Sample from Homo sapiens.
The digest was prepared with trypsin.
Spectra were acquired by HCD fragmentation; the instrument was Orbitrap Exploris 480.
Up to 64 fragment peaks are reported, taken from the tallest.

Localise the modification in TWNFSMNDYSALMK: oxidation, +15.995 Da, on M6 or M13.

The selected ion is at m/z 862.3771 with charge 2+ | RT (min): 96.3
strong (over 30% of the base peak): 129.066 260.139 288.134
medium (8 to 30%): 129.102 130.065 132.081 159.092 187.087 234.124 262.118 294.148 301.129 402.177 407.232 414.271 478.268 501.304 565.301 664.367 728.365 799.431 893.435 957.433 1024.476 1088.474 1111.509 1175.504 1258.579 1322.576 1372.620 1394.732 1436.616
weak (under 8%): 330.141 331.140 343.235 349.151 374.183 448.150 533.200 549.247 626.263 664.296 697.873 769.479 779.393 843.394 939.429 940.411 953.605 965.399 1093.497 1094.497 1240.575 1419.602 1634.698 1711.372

Take y2 at 294.148, y3 at 407.232 and y5 at 565.301: this evidence fits M13 and not M6. Site = M13; peptide = TWNFSMNDYSALM[+15.9949]K.

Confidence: almost certain, 99%
Fragment annotation: 294.15 -> y2, 407.23 -> y3, 478.27 -> y4, 565.30 -> y5, 728.37 -> y6, 843.39 -> y7, 957.43 -> y8, 1088.47 -> y9, 1175.50 -> y10, 1322.58 -> y11, 1436.62 -> y12, 288.13 -> b2, 402.18 -> b3, 549.25 -> b4, 129.10 -> y1-H2O, 343.24 -> y3-CH4SO, 414.27 -> y4-CH4SO, 501.30 -> y5-CH4SO, 664.37 -> y6-CH4SO, 779.39 -> y7-CH4SO, 893.44 -> y8-CH4SO, 939.43 -> y8-H2O, 940.41 -> y8-NH3, 1024.48 -> y9-CH4SO, 1111.51 -> y10-CH4SO, 1258.58 -> y11-CH4SO, 1372.62 -> y12-CH4SO, 1419.60 -> y12-NH3, 260.14 -> a2, 374.18 -> a3, 234.12 -> int NF-CO, 262.12 -> int NF, 301.13 -> int WN, 331.14 -> int NFS-H2O, 349.15 -> int NFS, 448.15 -> int SMND, 159.09 -> Imm-W